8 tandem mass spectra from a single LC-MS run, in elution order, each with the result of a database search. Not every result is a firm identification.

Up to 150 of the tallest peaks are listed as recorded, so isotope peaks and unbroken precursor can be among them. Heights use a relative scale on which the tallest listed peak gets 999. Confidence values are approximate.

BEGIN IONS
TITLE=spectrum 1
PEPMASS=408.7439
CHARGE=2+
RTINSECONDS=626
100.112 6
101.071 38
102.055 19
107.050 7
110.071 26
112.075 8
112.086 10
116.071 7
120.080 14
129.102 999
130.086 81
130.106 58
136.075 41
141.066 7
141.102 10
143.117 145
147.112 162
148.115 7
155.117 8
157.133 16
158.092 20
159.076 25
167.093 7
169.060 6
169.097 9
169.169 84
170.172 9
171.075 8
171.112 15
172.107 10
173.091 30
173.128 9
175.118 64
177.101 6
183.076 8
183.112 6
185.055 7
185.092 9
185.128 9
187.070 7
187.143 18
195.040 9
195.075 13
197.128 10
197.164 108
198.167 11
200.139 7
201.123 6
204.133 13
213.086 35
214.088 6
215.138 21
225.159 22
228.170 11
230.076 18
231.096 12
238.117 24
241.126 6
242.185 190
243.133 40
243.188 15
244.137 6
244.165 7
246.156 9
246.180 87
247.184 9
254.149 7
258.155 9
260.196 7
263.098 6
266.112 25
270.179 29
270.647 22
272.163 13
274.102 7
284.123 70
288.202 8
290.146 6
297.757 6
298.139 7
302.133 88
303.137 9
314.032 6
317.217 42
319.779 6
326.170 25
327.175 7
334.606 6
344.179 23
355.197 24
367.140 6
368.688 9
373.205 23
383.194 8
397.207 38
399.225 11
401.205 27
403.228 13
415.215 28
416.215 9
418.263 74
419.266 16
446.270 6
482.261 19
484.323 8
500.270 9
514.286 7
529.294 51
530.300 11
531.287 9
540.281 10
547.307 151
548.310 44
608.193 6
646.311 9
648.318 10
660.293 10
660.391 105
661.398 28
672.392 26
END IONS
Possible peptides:
1. (cam)-VIETAVK: 90%
Modified residues: carbamidomethylation on the N-terminus
Chemical formula: C36H65N9O12
Error: -2.5 ppm
Fragment assignments:
* 129.10 = a1
* 242.19 = a2
* 147.11 = y1
* 547.31 = y5
* 143.12 = int AV-CO
* 660.39 = y6
* 302.13 = int ETA
* 246.18 = y2
* 130.09 = y1-NH3
* 418.26 = y4
* 284.12 = int ETA-H2O
* 130.11 = a1 isotope
* 529.29 = y5-H2O
* 548.31 = y5 isotope
* 317.22 = y3
* 243.13 = int IE
* 213.09 = int ET-H2O
* 173.09 = int TA
* 270.18 = b2
* 661.40 = y6 isotope
* 415.22 = int IETA
* 401.21 = int ETAV
* 326.17 = int IET-H2O
* 344.18 = int IET
* 215.14 = int IE-CO
* 102.06 = immonium E
* 482.26 = b4-H2O
* 419.27 = y4 isotope
* 171.11 = int AV
* 243.19 = a2 isotope
* 231.10 = int ET
* 530.30 = y5-H2O isotope
* 399.23 = b3
* 228.17 = y2-H2O
* 416.22 = int IETA isotope
* 247.18 = y2 isotope
* 500.27 = b4
* 303.14 = int ETA isotope
* 148.12 = y1 isotope
* 327.18 = int IET-H2O isotope
* 244.14 = int IE isotope
* 201.12 = y4-NH3^2+
* 214.09 = int ET-H2O isotope

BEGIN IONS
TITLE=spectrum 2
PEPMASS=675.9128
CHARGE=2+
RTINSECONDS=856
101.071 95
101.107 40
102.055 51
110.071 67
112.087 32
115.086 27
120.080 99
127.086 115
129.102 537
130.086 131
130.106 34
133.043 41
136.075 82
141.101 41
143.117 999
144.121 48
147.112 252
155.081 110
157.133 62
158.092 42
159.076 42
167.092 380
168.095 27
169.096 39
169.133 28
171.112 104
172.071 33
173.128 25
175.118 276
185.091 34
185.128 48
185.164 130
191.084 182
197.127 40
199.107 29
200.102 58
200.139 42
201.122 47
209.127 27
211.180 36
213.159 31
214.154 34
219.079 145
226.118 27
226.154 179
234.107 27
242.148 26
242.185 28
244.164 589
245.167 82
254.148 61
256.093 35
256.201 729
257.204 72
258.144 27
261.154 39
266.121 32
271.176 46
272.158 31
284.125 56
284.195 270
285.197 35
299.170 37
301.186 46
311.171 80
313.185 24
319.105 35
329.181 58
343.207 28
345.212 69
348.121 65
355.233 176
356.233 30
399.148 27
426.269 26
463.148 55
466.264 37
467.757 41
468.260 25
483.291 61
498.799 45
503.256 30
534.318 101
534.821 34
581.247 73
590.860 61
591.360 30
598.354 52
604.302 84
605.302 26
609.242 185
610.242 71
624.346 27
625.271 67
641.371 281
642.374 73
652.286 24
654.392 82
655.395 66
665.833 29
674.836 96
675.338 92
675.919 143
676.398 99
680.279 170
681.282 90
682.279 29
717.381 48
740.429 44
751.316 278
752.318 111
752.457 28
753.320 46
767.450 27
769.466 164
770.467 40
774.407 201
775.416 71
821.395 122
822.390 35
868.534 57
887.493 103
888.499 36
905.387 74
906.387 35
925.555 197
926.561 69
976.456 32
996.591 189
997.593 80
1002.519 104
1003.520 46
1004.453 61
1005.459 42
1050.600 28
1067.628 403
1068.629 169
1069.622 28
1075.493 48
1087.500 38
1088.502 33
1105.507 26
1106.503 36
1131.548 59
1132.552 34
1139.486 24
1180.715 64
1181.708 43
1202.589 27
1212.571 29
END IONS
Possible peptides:
1. (cam)-LLAAGVKPAGLGAR: 65%
Fragment assignments:
* 143.12 = a1
* 256.20 = a2
* 1067.63 = y12
* 641.37 = y7
* 175.12 = y1
* 284.20 = b2
* 925.56 = y10
* 996.59 = y11
* 355.23 = b3
* 1068.63 = y12 isotope
* 769.47 = y8
* 171.11 = b1
* 534.32 = y12^2+
* 997.59 = y11 isotope
* 642.37 = y7 isotope
* 257.20 = a2 isotope
* 926.56 = y10 isotope
* 1180.72 = y13
* 590.86 = y13^2+
* 483.29 = b5
* 200.10 = int AAG
* 868.53 = y9
* 144.12 = a1 isotope
* 498.80 = y11^2+
* 1181.71 = y13 isotope
* 158.09 = y1-NH3
* 770.47 = y8 isotope
* 101.11 = immonium K
* 299.17 = int AAGV
* 285.20 = b2 isotope
* 534.82 = y12^2+ isotope
* 112.09 = immonium R-NH3
* 591.36 = y13^2+ isotope
* 356.23 = b3 isotope
* 1050.60 = y12-NH3
* 624.35 = y7-NH3
* 226.12 = int PAG
* 242.15 = int AGL
* 426.27 = b4
* 313.19 = int LAAG

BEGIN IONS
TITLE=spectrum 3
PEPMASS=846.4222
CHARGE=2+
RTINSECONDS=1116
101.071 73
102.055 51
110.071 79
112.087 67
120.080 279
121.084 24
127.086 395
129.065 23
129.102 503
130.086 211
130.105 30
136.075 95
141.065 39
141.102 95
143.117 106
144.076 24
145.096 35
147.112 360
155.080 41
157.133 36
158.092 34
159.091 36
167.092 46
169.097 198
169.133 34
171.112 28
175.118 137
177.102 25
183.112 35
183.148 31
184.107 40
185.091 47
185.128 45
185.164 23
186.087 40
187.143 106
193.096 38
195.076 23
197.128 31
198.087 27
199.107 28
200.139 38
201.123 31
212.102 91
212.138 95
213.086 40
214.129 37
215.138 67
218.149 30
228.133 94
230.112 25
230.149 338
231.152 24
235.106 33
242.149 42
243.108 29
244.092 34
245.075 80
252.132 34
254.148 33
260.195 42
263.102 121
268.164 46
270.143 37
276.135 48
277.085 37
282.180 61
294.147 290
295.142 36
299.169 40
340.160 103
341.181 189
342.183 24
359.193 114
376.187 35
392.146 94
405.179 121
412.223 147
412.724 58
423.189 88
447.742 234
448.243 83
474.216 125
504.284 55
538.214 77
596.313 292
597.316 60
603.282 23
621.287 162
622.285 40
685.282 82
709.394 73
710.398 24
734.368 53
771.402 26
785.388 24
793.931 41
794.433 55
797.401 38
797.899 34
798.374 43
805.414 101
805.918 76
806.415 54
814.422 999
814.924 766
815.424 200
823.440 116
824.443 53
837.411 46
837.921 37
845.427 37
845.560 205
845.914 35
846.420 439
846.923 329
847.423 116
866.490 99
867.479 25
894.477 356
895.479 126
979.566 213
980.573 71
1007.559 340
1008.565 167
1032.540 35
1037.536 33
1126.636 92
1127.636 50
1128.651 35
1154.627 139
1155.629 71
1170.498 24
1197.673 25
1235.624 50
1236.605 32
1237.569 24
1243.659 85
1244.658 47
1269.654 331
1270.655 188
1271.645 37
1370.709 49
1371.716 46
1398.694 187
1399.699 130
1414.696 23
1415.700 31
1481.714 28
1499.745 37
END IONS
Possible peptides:
1. (cam)-RPLGDINAIFDEM(ox)K: 75%
Fragment assignments:
* 814.42 = prec-CH4SO^2+
* 814.92 = prec-CH4SO^2+ isotope
* 129.10 = y1-H2O
* 846.42 = prec^2+
* 147.11 = y1
* 894.48 = b8
* 1007.56 = b9
* 230.15 = y2-CH4SO
* 1269.65 = b11
* 846.92 = prec^2+ isotope
* 596.31 = b5
* 294.15 = y2
* 120.08 = immonium F
* 447.74 = b8^2+
* 979.57 = a9
* 130.09 = y1-NH3
* 815.42 = prec-CH4SO^2+ 2nd isotope
* 1270.66 = b11 isotope
* 1398.69 = b12
* 1008.57 = b9 isotope
* 621.29 = y5-CH4SO
* 412.22 = b7^2+
* 1154.63 = b10
* 1399.70 = b12 isotope
* 895.48 = b8 isotope
* 474.22 = y4-CH4SO
* 405.18 = y3-H2O
* 847.42 = prec^2+ 2nd isotope
* 823.44 = b7
* 359.19 = y3-CH4SO
* 392.15 = int FDE
* 1126.64 = a10
* 423.19 = y3
* 448.24 = b8^2+ isotope
* 685.28 = y5
* 538.21 = y4
* 709.39 = b6
* 1155.63 = b10 isotope
* 980.57 = a9 isotope
* 112.09 = immonium R-NH3
* 597.32 = b5 isotope
* 412.72 = b7^2+ isotope
* 504.28 = b9^2+
* 824.44 = b7 isotope
* 734.37 = y6-CH4SO
* 102.06 = immonium E
* 1127.64 = a10 isotope
* 1370.71 = a12
* 276.14 = y2-H2O
* 1371.72 = a12 isotope
* 268.16 = int PLG
* 837.41 = prec-H2O^2+
* 798.37 = y6
* 299.17 = int INA
* 622.29 = y5-CH4SO isotope
* 214.13 = b1
* 376.19 = int IFD
* 130.11 = y1-H2O isotope
* 710.40 = b6 isotope
* 121.08 = immonium F isotope
* 231.15 = y2-CH4SO isotope

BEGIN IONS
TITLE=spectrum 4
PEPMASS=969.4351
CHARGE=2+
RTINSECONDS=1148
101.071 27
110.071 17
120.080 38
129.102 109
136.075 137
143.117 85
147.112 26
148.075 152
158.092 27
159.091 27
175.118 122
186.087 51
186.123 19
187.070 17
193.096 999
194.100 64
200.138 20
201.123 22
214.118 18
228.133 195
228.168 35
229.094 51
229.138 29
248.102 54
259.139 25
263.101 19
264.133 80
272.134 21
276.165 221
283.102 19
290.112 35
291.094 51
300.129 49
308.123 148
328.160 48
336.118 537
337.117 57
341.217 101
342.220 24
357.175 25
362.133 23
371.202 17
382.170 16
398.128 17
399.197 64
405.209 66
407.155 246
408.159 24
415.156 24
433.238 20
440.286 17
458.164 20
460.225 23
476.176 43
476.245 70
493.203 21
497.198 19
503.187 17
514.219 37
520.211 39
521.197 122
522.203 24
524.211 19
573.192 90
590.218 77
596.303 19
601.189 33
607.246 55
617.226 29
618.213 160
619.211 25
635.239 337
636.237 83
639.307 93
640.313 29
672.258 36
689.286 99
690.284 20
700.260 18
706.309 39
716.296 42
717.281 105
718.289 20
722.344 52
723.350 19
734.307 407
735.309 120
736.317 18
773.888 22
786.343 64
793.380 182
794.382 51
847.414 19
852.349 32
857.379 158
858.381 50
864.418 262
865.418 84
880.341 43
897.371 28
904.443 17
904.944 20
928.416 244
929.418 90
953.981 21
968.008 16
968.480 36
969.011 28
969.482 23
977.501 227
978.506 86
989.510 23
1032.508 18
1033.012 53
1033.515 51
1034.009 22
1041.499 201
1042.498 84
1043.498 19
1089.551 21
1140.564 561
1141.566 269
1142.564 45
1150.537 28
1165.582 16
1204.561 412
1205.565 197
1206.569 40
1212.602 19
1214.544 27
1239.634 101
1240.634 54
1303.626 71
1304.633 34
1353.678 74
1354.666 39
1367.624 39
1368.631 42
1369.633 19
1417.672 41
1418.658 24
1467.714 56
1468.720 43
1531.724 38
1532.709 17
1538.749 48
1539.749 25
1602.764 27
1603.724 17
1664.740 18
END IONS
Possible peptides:
1. (cam)-YDANNVYLAAM(ox)YAETR: 60%
2. YD(cam)ANNVYLAAM(ox)YAETR: 10%
Same sequence; the site is what is uncertain.
Fragment assignments under the best match:
* 193.10 = a1
* 1140.56 = y10-CH4SO
* 336.12 = b2
* 1204.56 = y10
* 734.31 = b6
* 635.24 = b5
* 1141.57 = y10-CH4SO isotope
* 864.42 = y8-CH4SO
* 407.16 = b3
* 928.42 = y8
* 977.50 = y9-CH4SO
* 276.17 = y2
* 1041.50 = y9
* 1205.57 = y10 isotope
* 793.38 = y7-CH4SO
* 618.21 = b5-NH3
* 857.38 = y7
* 308.12 = a2
* 136.08 = immonium Y
* 521.20 = b4
* 175.12 = y1
* 735.31 = b6 isotope
* 717.28 = b6-NH3
* 1239.63 = y11-CH4SO
* 639.31 = y5
* 929.42 = y8 isotope
* 978.51 = y9-CH4SO isotope
* 865.42 = y8-CH4SO isotope
* 1042.50 = y9 isotope
* 636.24 = b5 isotope
* 1353.68 = y12-CH4SO
* 1303.63 = y11
* 476.25 = y4
* 405.21 = y3
* 786.34 = y6
* 194.10 = a1 isotope
* 399.20 = int ANNV
* 337.12 = b2 isotope
* 1467.71 = y13-CH4SO
* 607.25 = a5
* 1240.63 = y11-CH4SO isotope
* 722.34 = y6-CH4SO
* 186.09 = int AN
* 794.38 = y7-CH4SO isotope
* 229.09 = int NN
* 858.38 = y7 isotope
* 300.13 = int ANN
* 1538.75 = y14-CH4SO
* 328.16 = int NNV
* 1142.56 = y10-CH4SO 2nd isotope
* 1468.72 = y13-CH4SO isotope
* 880.34 = b7-NH3
* 716.30 = b6-H2O
* 1417.67 = y12
* 1206.57 = y10 2nd isotope
* 706.31 = a6
* 1531.72 = y13
* 1304.63 = y11 isotope
* 640.31 = y5 isotope
* 617.23 = b5-H2O
* 897.37 = b7
* 158.09 = y1-NH3
* 1602.76 = y14
* 1539.75 = y14-CH4SO isotope
* 259.14 = y2-NH3
* 619.21 = b5-NH3 isotope
* 415.16 = int DANN
* 408.16 = b3 isotope
* 522.20 = b4 isotope
* 493.20 = a4
* 718.29 = b6-NH3 isotope
* 1043.50 = y9 2nd isotope
* 723.35 = y6-CH4SO isotope
* 186.12 = int NV-CO
* 214.12 = int NV
* 736.32 = b6 2nd isotope
* 187.07 = int DA
* 503.19 = b4-H2O

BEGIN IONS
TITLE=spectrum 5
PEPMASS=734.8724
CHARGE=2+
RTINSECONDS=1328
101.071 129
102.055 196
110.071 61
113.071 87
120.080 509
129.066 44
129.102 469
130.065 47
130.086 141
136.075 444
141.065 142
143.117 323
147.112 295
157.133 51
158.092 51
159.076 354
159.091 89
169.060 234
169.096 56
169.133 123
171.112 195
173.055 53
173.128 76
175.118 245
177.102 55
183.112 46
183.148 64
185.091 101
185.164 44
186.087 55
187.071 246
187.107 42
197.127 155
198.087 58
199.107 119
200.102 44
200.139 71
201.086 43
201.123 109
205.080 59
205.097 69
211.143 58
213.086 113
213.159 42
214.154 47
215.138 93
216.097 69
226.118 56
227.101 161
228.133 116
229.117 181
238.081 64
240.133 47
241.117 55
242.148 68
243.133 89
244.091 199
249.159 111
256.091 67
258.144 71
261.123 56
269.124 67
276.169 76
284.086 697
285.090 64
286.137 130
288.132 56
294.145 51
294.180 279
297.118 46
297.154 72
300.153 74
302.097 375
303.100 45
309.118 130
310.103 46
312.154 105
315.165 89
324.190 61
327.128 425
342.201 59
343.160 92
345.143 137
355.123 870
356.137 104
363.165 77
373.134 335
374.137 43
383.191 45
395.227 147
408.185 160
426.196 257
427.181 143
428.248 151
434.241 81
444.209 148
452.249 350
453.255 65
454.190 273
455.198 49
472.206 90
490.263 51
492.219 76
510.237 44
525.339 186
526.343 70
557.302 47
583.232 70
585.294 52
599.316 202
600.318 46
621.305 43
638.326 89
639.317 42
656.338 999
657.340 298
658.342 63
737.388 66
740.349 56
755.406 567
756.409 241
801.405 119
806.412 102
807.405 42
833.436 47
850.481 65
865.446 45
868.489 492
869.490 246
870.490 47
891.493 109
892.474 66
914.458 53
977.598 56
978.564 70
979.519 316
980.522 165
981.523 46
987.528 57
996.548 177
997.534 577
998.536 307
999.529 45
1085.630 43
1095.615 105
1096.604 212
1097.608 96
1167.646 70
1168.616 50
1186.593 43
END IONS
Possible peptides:
1. EGDAVQ(deam)LVGFGTFK: 70%
2. EGDAVQLVGFGTFK picked at isotope +1: 20%
Deamidation and a 13C precursor both add about 1 Da.
Fragment assignments under the best match:
* 656.34 = y6
* 355.12 = b4-H2O
* 284.09 = b3-H2O
* 997.53 = y9
* 755.41 = y7
* 120.08 = immonium F
* 868.49 = y8
* 129.10 = y1-H2O
* 302.10 = b3
* 159.08 = a2
* 452.25 = y4
* 373.13 = b4
* 143.12 = int AV-CO
* 979.52 = y9-H2O
* 998.54 = y9 isotope
* 657.34 = y6 isotope
* 147.11 = y1
* 294.18 = y2
* 454.19 = b5-H2O
* 869.49 = y8 isotope
* 187.07 = b2
* 756.41 = y7 isotope
* 169.06 = b2-H2O
* 1096.60 = y10
* 599.32 = y5
* 244.09 = int GDA
* 102.06 = a1
* 171.11 = int AV
* 229.12 = int VQ(deam)
* 980.52 = y9-H2O isotope
* 444.21 = a5
* 395.23 = y3
* 130.09 = y1-NH3
* 286.14 = int DAV
* 201.12 = int VQ(deam)-CO
* 1097.61 = y10 isotope
* 215.14 = int Q(deam)L-CO
* 343.16 = int GDAV
* 472.21 = b5
* 243.13 = int Q(deam)L
* 638.33 = y6-H2O
* 434.24 = y4-H2O
* 363.17 = int GFGT
* 276.17 = y2-H2O
* 300.15 = int AVQ(deam)
* 1167.65 = y11
* 583.23 = b6-H2O
* 205.10 = int GF
* 453.26 = y4 isotope
* 850.48 = y8-H2O
* 285.09 = b3-H2O isotope
* 658.34 = y6 2nd isotope
* 342.20 = int VQ(deam)L
* 177.10 = int GF-CO
* 173.06 = int GD
* 490.26 = y9-H2O^2+
* 455.20 = b5-H2O isotope
* 870.49 = y8 2nd isotope
* 600.32 = y5 isotope
* 981.52 = y9-H2O 2nd isotope
* 303.10 = b3 isotope
* 185.16 = int LV-CO
* 374.14 = b4 isotope
* 213.16 = int LV
* 639.32 = y6-NH3

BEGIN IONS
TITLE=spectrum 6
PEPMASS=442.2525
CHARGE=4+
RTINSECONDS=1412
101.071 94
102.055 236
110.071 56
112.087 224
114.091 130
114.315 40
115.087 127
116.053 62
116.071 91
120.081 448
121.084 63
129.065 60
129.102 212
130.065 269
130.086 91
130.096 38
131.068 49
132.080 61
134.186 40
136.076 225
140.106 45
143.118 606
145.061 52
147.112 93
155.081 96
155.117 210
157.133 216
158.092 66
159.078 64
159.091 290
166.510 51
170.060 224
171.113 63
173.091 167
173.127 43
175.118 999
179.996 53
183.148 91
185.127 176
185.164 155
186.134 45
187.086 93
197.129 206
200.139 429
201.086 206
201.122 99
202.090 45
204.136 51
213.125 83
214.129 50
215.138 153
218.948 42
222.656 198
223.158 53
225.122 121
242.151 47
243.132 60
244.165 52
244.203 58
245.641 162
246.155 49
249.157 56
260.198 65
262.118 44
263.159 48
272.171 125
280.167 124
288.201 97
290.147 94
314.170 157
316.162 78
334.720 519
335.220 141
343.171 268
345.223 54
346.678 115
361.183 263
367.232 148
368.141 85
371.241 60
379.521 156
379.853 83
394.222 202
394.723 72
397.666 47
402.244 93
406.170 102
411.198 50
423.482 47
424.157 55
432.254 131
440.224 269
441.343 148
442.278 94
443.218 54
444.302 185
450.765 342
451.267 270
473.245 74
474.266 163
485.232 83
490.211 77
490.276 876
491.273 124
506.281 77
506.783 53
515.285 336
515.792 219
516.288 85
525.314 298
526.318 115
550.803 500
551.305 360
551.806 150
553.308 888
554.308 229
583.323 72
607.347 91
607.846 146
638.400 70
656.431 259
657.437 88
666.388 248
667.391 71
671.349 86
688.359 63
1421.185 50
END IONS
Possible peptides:
1. (cam)-REPLLAELVEDIRR: 70%
Fragment assignments:
* 175.12 = y1
* 553.31 = b4
* 490.28 = b8^2+
* 550.80 = y9^2+
* 551.31 = y9^2+ isotope
* 450.77 = y7^2+
* 515.29 = y8^2+
* 525.31 = a4
* 451.27 = y7^2+ isotope
* 440.22 = b3
* 343.17 = b2
* 666.39 = b5
* 102.06 = immonium E
* 554.31 = b4 isotope
* 112.09 = immonium R-NH3
* 394.22 = y6^2+
* 222.66 = y3^2+
* 444.30 = y3
* 314.17 = int LAE
* 551.81 = y9^2+ 2nd isotope
* 280.17 = y4^2+
* 526.32 = a4 isotope
* 607.35 = y10^2+
* 671.35 = y5-NH3
* 506.28 = y8-H2O^2+
* 394.72 = y6^2+ isotope
* 667.39 = b5 isotope
* 638.40 = a5
* 158.09 = y1-NH3
* 506.78 = y8-H2O^2+ isotope
* 223.16 = y3^2+ isotope
* 186.13 = a1

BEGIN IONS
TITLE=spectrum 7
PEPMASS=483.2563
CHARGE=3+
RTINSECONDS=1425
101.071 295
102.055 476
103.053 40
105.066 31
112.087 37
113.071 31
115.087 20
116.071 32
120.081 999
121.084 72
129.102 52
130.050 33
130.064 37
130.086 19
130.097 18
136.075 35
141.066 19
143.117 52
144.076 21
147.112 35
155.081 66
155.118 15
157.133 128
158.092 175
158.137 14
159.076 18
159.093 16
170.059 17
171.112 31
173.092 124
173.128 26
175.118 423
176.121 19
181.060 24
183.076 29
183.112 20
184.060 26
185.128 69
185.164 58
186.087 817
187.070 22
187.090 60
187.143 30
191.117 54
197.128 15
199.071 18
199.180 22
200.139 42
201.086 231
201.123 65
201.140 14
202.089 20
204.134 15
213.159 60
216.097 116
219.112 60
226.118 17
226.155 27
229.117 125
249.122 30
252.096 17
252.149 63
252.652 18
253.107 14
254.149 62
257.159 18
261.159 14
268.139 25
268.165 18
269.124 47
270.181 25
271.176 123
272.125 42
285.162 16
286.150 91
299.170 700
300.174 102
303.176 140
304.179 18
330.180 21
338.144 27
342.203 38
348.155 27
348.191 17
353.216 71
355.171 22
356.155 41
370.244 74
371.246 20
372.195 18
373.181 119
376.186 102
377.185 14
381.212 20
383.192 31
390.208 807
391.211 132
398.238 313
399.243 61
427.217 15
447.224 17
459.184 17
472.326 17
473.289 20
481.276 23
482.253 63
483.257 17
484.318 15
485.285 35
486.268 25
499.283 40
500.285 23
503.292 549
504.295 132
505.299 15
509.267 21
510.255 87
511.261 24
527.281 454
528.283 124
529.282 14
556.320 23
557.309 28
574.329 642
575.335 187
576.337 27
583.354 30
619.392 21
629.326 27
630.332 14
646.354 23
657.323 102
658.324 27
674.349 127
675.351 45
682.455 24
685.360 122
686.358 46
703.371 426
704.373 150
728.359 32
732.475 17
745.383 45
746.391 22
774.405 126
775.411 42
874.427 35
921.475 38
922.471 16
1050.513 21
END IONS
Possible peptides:
1. (cam)-AGIVEFAEALSQR: 75%
Fragment assignments:
* 120.08 = immonium F
* 186.09 = b2
* 390.21 = y3
* 299.17 = b3
* 574.33 = y5
* 503.29 = y4
* 102.06 = immonium E
* 527.28 = b5
* 703.37 = y6
* 175.12 = y1
* 398.24 = b4
* 101.07 = a1
* 201.09 = int AE
* 575.34 = y5 isotope
* 158.09 = a2
* 704.37 = y6 isotope
* 303.18 = y2
* 391.21 = y3 isotope
* 504.30 = y4 isotope
* 157.13 = int AL-CO
* 674.35 = b6
* 774.41 = y7
* 229.12 = int VE
* 173.09 = int AE-CO
* 528.28 = b5 isotope
* 271.18 = a3
* 685.36 = y6-H2O
* 373.18 = y3-NH3
* 216.10 = int SQ
* 300.17 = b3 isotope
* 376.19 = int VEF
* 286.15 = y2-NH3
* 370.24 = a4
* 121.08 = immonium F isotope
* 185.13 = int AL
* 201.12 = int LS
* 252.15 = y4^2+
* 399.24 = b4 isotope
* 213.16 = int IV
* 187.09 = b2 isotope
* 219.11 = int FA
* 185.16 = int IV-CO
* 191.12 = int FA-CO
* 143.12 = int GI-CO
* 686.36 = y6-H2O isotope
* 745.38 = b7
* 675.35 = b6 isotope
* 272.13 = int AEA
* 775.41 = y7 isotope
* 499.28 = a5
* 342.20 = int IVE
* 921.48 = y8
* 112.09 = immonium R-NH3
* 485.29 = y4-H2O
* 874.43 = b8
* 171.11 = int GI
* 183.08 = int AE-H2O
* 348.16 = int EFA
* 576.34 = y5 2nd isotope
* 173.13 = int LS-CO
* 270.18 = int GIV
* 486.27 = y4-NH3
* 646.35 = a6
* 556.32 = y5-H2O
* 500.29 = a5 isotope
* 746.39 = b7 isotope
* 1050.51 = y9
* 509.27 = b5-H2O
* 202.09 = int AE isotope
* 183.11 = int LS-H2O
* 371.25 = a4 isotope
* 176.12 = y1 isotope
* 252.65 = y4^2+ isotope
* 372.20 = y3-H2O
* 304.18 = y2 isotope
* 447.22 = int VEFA
* 483.26 = prec^3+
* 159.09 = a2 isotope
* 922.47 = y8 isotope
* 505.30 = y4 2nd isotope
* 158.14 = int AL-CO isotope
* 529.28 = b5 2nd isotope

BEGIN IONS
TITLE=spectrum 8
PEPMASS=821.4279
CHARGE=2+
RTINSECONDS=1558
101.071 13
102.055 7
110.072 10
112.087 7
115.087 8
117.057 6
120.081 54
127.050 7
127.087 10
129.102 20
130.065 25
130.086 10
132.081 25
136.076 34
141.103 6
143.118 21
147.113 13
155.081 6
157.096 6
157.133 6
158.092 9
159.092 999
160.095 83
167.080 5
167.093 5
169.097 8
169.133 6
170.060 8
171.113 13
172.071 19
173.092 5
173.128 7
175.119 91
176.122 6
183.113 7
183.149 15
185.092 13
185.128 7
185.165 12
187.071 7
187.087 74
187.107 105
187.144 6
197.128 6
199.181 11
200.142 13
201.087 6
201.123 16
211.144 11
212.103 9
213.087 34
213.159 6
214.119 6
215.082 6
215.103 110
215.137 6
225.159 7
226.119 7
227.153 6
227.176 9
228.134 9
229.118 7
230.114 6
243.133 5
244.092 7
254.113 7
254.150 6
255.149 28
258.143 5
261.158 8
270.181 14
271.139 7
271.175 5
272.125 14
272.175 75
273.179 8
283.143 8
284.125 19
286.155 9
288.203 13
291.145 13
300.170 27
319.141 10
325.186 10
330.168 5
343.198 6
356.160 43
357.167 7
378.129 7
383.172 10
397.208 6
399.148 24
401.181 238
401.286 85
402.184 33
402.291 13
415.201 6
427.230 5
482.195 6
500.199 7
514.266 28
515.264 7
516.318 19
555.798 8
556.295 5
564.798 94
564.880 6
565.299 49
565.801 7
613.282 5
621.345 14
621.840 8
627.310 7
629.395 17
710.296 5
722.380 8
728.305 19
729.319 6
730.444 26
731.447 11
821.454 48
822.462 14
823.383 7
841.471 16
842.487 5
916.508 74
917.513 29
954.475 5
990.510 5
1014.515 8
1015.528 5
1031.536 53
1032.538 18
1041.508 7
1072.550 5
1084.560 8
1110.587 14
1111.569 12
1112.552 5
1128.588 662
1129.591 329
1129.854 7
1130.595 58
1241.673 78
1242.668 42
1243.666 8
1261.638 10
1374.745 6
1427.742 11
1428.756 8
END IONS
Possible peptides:
1. DVWLPDE(cam)TLDLIR: 70%
Fragment assignments:
* 159.09 = immonium W
* 1128.59 = y9
* 1129.59 = y9 isotope
* 401.18 = b3
* 215.10 = b2
* 187.11 = a2
* 564.80 = y9^2+
* 175.12 = y1
* 401.29 = y3
* 160.10 = immonium W isotope
* 1241.67 = y10
* 272.18 = int WL-CO
* 916.51 = y7
* 1130.60 = y9 2nd isotope
* 1031.54 = y8
* 565.30 = y9^2+ isotope
* 1242.67 = y10 isotope
* 213.09 = int PD
* 402.18 = b3 isotope
* 917.51 = y7 isotope
* 514.27 = b4
* 300.17 = int WL
* 730.44 = y6
* 399.15 = int PDE(cam)
* 728.31 = int PDE(cam)TLD
* 516.32 = y4
* 1032.54 = y8 isotope
* 629.40 = y5
* 201.12 = int LD-CO
* 183.15 = int LP-CO
* 621.35 = y10^2+
* 1110.59 = y9-H2O
* 185.09 = int PD-CO
* 402.29 = y3 isotope
* 288.20 = y2
* 1111.57 = y9-NH3
* 731.45 = y6 isotope
* 199.18 = int LI-CO
* 1427.74 = y11
* 211.14 = int LP
* 383.17 = b3-H2O
* 227.18 = int LI
* 158.09 = y1-NH3
* 286.16 = int VW
* 1428.76 = y11 isotope
* 273.18 = int WL-CO isotope
* 1243.67 = y10 2nd isotope
* 555.80 = y9-H2O^2+
* 1014.52 = y8-NH3
* 515.26 = b4 isotope
* 229.12 = int LD
* 565.80 = y9^2+ 2nd isotope
* 112.09 = immonium R-NH3
* 500.20 = int PDE(cam)T
* 215.14 = int TL
* 197.13 = int TL-H2O
* 187.14 = int TL-CO
* 176.12 = y1 isotope
* 330.17 = int TLD
* 613.28 = int PDE(cam)TL
* 271.18 = y2-NH3
* 1015.53 = y8-NH3 isotope
* 556.30 = y9-H2O^2+ isotope

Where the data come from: enzyme=trypsin. How were the spectra acquired? On Q Exactive HF, using HCD.